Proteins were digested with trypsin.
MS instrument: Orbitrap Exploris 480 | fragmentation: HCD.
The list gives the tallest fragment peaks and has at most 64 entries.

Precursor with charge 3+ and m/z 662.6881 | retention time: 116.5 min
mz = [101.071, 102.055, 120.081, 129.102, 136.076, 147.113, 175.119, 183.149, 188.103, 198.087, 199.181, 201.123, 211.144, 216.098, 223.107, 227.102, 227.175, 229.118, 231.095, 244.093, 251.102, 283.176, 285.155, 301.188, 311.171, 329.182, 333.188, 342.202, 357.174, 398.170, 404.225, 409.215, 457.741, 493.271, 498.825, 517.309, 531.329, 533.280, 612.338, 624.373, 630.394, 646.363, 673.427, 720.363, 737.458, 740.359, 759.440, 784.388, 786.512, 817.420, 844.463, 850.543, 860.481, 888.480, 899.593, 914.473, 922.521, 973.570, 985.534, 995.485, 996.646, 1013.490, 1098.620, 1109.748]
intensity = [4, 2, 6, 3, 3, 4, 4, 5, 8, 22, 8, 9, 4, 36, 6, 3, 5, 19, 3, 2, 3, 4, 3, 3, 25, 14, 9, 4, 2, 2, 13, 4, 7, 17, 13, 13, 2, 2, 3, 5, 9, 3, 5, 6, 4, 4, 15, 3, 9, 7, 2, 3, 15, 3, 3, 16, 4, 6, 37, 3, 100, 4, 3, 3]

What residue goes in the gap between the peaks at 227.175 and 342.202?
The gap amounts to 115.027; the matching residue is aspartate (D) at residue mass 115.027.

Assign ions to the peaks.
y1+ at 175.12, y3+ at 333.19, y4+ at 404.23, y5+ at 517.31, y6+ at 630.39, y7+ at 759.44, y8+ at 860.48, y9+ at 973.57, b2+ at 227.18, b3+ at 342.20, b7+ at 612.34, b9+ at 784.39, b11+ at 1013.49, b11-H2O+ at 995.49, a2+ at 199.18, immonium Q at 101.07, immonium E at 102.06

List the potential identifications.
ILDGAAAGDTQLTEILAGTR
Probability: 99%
Apparently also in the isolation window: NTIPILSNVLLK (2+), giving y1+ at 147.11, b2+ at 216.10, b3+ at 329.18, y6+ at 673.43, y7+ at 786.51, y8+ at 899.59, y9+ at 996.65